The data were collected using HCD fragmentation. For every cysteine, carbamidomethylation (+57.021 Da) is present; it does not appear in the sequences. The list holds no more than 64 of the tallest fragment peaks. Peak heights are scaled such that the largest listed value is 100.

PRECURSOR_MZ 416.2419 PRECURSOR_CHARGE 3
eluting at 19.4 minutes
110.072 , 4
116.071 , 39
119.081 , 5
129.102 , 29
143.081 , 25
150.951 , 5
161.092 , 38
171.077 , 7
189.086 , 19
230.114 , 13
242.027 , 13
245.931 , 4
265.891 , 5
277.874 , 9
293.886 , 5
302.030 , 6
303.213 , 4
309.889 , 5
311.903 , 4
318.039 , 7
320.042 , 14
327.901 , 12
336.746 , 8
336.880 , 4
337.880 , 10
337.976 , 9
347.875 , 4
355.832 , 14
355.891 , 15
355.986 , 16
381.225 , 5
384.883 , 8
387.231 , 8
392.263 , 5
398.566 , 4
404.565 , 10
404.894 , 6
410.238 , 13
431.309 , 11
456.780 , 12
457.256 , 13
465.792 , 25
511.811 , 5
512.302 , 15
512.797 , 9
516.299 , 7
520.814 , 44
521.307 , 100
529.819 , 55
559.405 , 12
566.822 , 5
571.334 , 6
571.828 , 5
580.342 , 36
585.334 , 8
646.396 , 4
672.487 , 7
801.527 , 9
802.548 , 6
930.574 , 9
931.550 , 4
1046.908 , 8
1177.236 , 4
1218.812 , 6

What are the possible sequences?
STQEEIKKRK
Estimated confidence: 99%

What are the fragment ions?
129.102 [y1-H2O]; 161.092 [a2]; 171.077 [b2-H2O]; 189.086 [b2]; 230.114 [TQ internal]; 303.213 [y2]; 336.746 [y5++]; 387.231 [y9+++]; 392.263 [y6-H2O++]; 410.238 [parent-H2O+++]; 431.309 [y3]; 456.780 [y7-H2O++]; 465.792 [y7++]; 520.814 [y8-H2O++]; 521.307 [y8-NH3++]; 529.819 [y8++]; 559.405 [y4]; 571.334 [y9-H2O++]; 571.828 [y9-NH3++]; 580.342 [y9++]; 672.487 [y5]; 801.527 [y6]; 930.574 [y7]